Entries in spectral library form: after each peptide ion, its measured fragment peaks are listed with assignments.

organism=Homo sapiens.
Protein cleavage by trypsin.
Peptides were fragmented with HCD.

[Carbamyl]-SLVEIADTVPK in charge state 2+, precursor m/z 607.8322
120.08 14
129.10 19 y1-H2O
130.09 11 y1-NH3
131.04 12 b1
133.06 13
136.08 12
147.11 22 y1
159.04 28
173.13 13 internal TV-CO
176.07 16
185.16 8 internal LV-CO
197.13 10 internal VP
201.12 24 internal TV
213.16 6 internal LV
226.08 15
226.12 100 b2-H2O
226.15 15
229.12 24 internal VE
244.09 40
244.13 63 b2
244.16 100 y2
257.16 13
258.14 19
259.10 10
269.09 7
270.07 12
275.17 19
276.13 14
279.10 12
287.10 83
288.09 10
312.15 6
315.20 12 a3
337.15 10
342.20 9 internal LVE
343.20 50 b3
343.23 8 y3
369.17 8
387.19 8
392.18 23
400.18 17
422.24 37
444.28 13 y4
472.24 31 b4
482.26 6
494.22 7
512.23 13
516.23 6
518.77 7
530.24 8
535.32 23
559.30 16 y5
585.32 11 b5
611.30 14
629.31 10
630.34 36 y6
650.35 25
743.43 37 y7
813.41 69
854.45 11 y8-H2O
872.47 58 y8
926.50 20
927.50 21
971.54 19 y9
Confidence: 99%